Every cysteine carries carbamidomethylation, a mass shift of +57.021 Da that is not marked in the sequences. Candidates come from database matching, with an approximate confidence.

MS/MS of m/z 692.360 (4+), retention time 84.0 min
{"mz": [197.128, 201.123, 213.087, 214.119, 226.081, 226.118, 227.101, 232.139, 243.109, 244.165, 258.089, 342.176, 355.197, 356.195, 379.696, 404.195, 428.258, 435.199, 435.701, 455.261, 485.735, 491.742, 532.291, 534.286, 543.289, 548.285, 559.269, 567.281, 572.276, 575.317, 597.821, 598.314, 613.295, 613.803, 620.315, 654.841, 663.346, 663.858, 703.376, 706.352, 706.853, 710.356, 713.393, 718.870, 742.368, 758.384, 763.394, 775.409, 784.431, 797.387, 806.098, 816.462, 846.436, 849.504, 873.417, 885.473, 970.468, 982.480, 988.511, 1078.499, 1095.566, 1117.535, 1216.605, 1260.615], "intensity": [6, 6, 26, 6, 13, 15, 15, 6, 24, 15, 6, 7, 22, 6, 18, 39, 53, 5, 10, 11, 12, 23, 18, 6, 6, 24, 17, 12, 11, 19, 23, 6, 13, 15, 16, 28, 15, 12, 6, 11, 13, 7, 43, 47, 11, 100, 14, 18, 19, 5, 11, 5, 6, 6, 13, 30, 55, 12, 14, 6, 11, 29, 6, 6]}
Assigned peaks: 404.20 y3 +PCK, 532.29 y4 +K, 758.38 y6 +PE, 379.70 y6^2, 873.42 y7 +D, 970.47 y8 +P, 485.74 y8^2, 1117.54 y9 +F, 559.27 y9^2, 1216.61 y10 +V, 435.20 b7^2, 982.48 b8 +I, 491.74 b8^2, 1095.57 b9 +I, 548.29 b9^2, 597.82 b10^2 +V, 654.84 b11^2 +N, 718.87 b12^2 +Q, 775.41 b13^2 +L, 710.36 b12-NH3^2, 213.09 PD internal, 214.12 VN internal, 227.10 PE internal, 243.11 NQ internal, 258.09 PC internal, 342.18 VNQ internal, 355.20 PEK internal, 356.20 NQL internal, 455.26 IVNQ internal, 567.28 PDPEK internal, 435.70 b7^2 M+1
Peptide call: CKIDTHNIIVNQLVFPDPEKPCK selected as M+1, probable
Mods: only the fixed ones; Formula: C122H197N33O36S2; Theoretical neutral mass: 2764.4040 Da; Explained intensity: 60%; Bond coverage: 13 of 22; Taxon: Homo sapiens; Precursor neutral mass: 2765.411 Da (M+1 peak); Stretches of unproven order: C1-N7, P18-E19, P21-K23

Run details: The biological source of the sample is Homo sapiens. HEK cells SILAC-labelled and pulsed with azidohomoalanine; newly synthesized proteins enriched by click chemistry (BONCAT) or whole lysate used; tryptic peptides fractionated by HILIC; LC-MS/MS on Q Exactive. Sample details: material: cultured cells; fraction: HILIC fraction 13. Proteins were digested with trypsin. Frag. method: HCD.